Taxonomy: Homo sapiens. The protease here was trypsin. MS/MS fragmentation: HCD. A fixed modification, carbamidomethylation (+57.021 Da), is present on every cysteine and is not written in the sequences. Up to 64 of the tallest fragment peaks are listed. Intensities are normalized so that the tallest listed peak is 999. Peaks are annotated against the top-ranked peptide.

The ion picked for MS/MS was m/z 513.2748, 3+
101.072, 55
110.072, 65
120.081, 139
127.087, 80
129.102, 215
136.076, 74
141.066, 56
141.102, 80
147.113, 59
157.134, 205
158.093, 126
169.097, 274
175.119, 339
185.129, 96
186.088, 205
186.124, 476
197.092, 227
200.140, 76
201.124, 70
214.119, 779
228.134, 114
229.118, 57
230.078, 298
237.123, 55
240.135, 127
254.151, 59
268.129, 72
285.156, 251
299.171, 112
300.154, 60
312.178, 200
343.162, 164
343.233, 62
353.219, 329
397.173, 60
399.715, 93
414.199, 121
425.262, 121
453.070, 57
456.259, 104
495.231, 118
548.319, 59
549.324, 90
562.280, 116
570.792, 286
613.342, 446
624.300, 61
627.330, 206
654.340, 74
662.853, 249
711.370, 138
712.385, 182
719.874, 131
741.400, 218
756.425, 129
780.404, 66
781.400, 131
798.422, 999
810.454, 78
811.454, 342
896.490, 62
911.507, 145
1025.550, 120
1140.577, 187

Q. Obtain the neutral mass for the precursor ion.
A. Result 1536.803 Da; calc: (m/z − 1.00728) × 3.

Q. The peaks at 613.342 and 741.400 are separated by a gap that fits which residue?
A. A gap of 128.058 fits glutamine (Q), residue mass 128.059.

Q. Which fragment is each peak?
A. 175.12 y1+; 312.18 y2+; 425.26 y3+; 613.34 y5+; 741.40 y6+; 798.42 y7+; 399.72 y7++; 911.51 y8+; 456.26 y8++; 1025.55 y9+; 1140.58 y10+; 570.79 y10++; 627.33 y11++; 662.85 y12++; 719.87 y13++; 214.12 b2+; 285.16 b3+; 158.09 y1-NH3+; 781.40 y7-NH3+; 562.28 y10-NH3++; 654.34 y12-NH3++; 197.09 b2-NH3+; 268.13 b3-NH3+; 186.12 a2+; 157.13 internal-AL-CO; 185.13 internal-AL; 186.09 internal-NA; 200.14 internal-NL-CO; 201.12 internal-SL; 228.13 internal-NL; 229.12 internal-LD; 230.08 internal-DN; 299.17 internal-NAL; 300.15 internal-ALD; 343.16 internal-LDN; 414.20 internal-NALD; 101.07 imm. Q; 110.07 imm. H

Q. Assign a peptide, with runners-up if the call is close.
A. {"VNALDNLGQTSLHR": "confident, 99%"}

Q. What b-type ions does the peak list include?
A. b2 and b3.

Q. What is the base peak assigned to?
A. The peak at m/z 798.422 is assigned to y7+, which represents the last 7 residues (GQTSLHR), charge 1+.